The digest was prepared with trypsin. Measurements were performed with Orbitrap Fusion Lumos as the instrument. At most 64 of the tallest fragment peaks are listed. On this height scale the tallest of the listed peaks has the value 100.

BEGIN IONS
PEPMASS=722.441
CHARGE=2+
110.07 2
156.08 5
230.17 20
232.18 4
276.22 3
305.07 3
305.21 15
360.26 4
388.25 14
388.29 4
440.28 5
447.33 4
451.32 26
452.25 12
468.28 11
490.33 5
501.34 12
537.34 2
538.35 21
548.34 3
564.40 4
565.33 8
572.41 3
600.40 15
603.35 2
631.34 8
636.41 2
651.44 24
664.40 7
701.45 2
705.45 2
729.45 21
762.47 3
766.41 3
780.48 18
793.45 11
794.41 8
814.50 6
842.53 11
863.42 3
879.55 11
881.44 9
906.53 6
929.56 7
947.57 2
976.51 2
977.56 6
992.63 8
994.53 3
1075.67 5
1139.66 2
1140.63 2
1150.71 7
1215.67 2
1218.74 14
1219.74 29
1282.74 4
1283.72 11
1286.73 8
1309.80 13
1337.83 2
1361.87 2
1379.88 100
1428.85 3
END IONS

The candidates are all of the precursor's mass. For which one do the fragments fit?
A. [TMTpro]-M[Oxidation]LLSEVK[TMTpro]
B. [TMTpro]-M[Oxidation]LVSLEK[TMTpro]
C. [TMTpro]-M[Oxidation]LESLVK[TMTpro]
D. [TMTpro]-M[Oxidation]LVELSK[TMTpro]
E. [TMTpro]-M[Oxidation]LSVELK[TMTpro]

D
b and y ions matched to peaks: 6 for A, 8 for B, 6 for C, 11 for D and 7 for E.

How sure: 0.99
Fragment assignments: 451.32 [y1] | 538.35 [y2] | 651.44 [y3] | 780.48 [y4] | 879.55 [y5] | 992.63 [y6] | 452.25 [b1] | 565.33 [b2] | 664.40 [b3] | 793.45 [b4] | 906.53 [b5] | 762.47 [y4-H2O] | 501.34 [b2-CH4SO] | 600.40 [b3-CH4SO] | 729.45 [b4-CH4SO] | 842.53 [b5-CH4SO] | 929.56 [b6-CH4SO] | 537.34 [a2] | 636.41 [a3] | 305.21 [cleaved tag]